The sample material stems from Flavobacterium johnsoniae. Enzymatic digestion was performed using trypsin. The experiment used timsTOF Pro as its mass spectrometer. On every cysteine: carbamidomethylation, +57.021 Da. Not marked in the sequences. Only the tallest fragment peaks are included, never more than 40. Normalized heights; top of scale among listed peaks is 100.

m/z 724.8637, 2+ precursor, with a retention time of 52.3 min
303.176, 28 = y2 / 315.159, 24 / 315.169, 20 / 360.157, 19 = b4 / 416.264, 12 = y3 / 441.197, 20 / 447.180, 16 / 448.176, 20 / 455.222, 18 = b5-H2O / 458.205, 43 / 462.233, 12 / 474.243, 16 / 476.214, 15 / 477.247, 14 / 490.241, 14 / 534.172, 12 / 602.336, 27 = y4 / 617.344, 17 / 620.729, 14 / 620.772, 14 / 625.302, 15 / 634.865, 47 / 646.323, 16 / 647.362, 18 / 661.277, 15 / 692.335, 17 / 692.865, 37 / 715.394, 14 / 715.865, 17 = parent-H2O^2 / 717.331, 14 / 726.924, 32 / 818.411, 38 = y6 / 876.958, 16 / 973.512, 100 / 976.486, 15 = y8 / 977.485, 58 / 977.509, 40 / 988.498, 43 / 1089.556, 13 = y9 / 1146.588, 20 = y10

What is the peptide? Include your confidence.
#1 SNTGISASEWIQR	0.99

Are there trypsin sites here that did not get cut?
No site was missed.